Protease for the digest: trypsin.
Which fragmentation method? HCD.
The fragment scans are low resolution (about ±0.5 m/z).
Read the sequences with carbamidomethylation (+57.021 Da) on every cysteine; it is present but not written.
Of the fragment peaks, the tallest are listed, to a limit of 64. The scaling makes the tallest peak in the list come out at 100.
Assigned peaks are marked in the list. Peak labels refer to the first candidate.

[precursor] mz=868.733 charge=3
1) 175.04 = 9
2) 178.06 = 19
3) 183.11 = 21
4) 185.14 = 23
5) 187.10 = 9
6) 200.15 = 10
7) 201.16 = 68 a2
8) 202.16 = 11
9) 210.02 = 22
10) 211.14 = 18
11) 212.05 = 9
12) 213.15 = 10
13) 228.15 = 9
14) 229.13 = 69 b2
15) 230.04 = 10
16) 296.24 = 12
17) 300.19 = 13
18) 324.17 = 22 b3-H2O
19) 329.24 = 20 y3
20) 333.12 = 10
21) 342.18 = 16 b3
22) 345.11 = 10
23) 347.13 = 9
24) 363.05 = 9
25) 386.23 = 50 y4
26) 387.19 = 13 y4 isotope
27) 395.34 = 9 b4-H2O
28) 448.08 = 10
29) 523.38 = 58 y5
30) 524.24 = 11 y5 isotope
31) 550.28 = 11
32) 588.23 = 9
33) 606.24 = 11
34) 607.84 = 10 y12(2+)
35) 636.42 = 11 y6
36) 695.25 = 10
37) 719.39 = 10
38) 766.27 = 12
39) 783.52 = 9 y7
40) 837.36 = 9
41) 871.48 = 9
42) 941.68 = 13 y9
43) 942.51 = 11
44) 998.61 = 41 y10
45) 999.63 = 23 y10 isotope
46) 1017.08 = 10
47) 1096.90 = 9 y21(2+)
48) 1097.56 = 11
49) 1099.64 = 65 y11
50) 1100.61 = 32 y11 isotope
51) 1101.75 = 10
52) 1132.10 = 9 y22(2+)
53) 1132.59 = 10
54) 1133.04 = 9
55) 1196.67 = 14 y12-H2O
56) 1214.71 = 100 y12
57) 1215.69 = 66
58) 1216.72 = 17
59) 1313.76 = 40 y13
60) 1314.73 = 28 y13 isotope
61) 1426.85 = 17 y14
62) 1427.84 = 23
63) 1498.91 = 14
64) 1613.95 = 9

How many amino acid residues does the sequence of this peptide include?
Residues: 25.

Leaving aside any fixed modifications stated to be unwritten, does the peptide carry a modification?
None to report.

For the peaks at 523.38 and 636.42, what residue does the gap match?
The difference is 113.04, which corresponds to leucine or isoleucine (L/I), residue mass 113.08.

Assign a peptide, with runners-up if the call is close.
EVIACSDGCDALVDTGASFIHGPGR - 99%

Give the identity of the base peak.
At m/z 1214.71: y12, corresponding to the last 12 residues (DTGASFIHGPGR), charge 1+.

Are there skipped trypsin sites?
There are none.

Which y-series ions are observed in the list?
y3, y4, y5, y6, y7, y9, y10, y11, y12, y13, y14, y21 and y22.

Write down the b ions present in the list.
b2 and b3.